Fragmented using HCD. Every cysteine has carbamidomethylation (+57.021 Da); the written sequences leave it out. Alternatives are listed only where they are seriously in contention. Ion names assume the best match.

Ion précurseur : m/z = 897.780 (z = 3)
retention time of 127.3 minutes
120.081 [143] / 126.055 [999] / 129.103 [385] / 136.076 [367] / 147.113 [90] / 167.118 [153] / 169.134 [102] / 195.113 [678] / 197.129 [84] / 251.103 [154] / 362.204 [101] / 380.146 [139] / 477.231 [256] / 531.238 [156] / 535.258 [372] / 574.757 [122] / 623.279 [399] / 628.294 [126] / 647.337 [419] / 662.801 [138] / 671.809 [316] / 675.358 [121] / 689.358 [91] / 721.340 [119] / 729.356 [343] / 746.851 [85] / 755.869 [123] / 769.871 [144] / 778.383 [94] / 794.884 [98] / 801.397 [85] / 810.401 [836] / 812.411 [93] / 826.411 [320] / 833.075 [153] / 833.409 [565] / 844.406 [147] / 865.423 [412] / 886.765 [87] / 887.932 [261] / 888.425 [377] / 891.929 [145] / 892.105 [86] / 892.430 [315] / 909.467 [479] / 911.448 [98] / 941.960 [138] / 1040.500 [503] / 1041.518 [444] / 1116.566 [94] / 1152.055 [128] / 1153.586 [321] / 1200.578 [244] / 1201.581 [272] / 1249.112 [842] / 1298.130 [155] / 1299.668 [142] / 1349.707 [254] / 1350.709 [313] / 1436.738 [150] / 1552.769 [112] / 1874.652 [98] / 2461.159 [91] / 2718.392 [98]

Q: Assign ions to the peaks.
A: y1-H2O+ (129.103) | imm. Y (136.076) | y1+ (147.113) | a2+ (167.118) | PV-CO internal (169.134) | b2+ (195.113) | PV internal (197.129) | y3+ (362.204) | y4+ (477.231) | b10++ (535.258) | b12++ (628.294) | y6+ (647.337) | b13-H2O++ (662.801) | b13++ (671.809) | y12++ (675.358) | b15++ (769.871) | b7+ (778.383) | y7+ (810.401) | b16++ (826.411) | y23+++ (833.075) | y24+++ (865.423) | b17++ (891.929) | parent-NH3+++ (892.105) | y8-NH3+ (892.430) | y8+ (909.467) | y9+ (1040.500) | y21++ (1152.055) | y10+ (1153.586) | y22++ (1200.578) | y23++ (1249.112) | y12+ (1349.707) | y12+ M+1 (1350.709) | y13+ (1436.738)

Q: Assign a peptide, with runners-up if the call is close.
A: PPPPPEYGPHADSPVLMVYGLDQSK
Probability: 99%